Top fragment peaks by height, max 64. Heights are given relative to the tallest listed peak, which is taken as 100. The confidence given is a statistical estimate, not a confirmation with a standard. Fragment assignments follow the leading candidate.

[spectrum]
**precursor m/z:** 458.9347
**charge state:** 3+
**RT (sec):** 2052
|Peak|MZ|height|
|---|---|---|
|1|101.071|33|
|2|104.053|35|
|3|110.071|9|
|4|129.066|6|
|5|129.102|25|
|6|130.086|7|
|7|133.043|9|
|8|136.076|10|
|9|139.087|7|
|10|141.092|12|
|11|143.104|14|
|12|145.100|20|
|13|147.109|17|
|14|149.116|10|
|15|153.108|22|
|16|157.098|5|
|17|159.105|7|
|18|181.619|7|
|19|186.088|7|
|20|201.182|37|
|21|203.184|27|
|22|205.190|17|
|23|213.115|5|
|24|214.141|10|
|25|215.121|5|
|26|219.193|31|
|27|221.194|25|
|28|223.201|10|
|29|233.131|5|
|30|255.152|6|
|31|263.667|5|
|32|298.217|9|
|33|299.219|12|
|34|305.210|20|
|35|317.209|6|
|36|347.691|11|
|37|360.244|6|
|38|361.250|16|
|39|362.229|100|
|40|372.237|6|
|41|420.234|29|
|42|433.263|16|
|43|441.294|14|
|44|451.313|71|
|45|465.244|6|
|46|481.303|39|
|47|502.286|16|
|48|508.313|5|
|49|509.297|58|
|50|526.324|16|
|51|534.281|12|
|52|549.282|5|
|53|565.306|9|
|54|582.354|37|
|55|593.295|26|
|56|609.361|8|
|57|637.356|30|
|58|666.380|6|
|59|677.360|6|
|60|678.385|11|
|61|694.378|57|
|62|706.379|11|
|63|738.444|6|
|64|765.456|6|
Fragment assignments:
451.31	y1
582.35	y2
738.44	y4
362.23	b1
509.30	b2
637.36	b3
694.38	b4
677.36	b4-NH3
481.30	a2
609.36	a3
666.38	a4
101.07	imm. Q
104.05	imm. M
305.21	intact tag
Sequences that fit:
  (itraq8)-GFQGVMK(itraq8) (confident)
PTMs: an iTRAQ 8-plex tag on the N-terminus and an iTRAQ 8-plex tag on K7 | Chemical formula: C48[13C]14H103N15[15N]2O15S | Theoretical neutral mass: 1373.7951 Da | Precursor mass error: -9.3 ppm | Precursor neutral mass: 1373.782 Da | Order not shown by the fragments: none

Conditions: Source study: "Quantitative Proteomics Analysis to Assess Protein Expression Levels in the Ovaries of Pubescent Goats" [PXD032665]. Source organism: Capra hircus. enzyme=trypsin. Which instrument? Q Exactive HF.